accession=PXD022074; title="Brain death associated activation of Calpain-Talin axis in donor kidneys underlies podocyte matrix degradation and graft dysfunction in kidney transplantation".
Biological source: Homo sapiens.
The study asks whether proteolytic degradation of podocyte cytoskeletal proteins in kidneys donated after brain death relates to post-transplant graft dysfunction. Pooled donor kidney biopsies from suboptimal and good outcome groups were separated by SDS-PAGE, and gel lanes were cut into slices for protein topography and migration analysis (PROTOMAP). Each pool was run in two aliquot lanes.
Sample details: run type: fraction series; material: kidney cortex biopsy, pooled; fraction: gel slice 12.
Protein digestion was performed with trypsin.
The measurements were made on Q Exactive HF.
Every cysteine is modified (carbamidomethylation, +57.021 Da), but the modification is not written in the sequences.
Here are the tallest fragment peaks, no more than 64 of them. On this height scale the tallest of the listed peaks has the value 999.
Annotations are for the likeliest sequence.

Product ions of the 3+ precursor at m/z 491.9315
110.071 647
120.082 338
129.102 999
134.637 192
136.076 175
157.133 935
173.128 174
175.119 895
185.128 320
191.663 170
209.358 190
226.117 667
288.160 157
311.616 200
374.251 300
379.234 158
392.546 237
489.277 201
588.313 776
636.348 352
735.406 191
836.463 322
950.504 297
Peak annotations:
ion	m/z
y1 +R	175.119
y3 +AK	374.251
y4 +D	489.277
y5 +F	636.348
y7 +TV	836.463
y8 +N	950.504
y10^2 +PQ	588.313
y10^3	392.546
b2 +AL	185.128
a2	157.133
internal-PQ	226.117
imm F	120.082
Peptide: ALNPQNTVFDAKR (near certain, 99%)
Modified residues: none | Formula: C64H104N20O20 | Theoretical neutral mass: 1472.7736 Da | Precursor error: -0.6 ppm | Measured neutral mass: 1472.773 Da | Peptide ends: one end was not made by the enzyme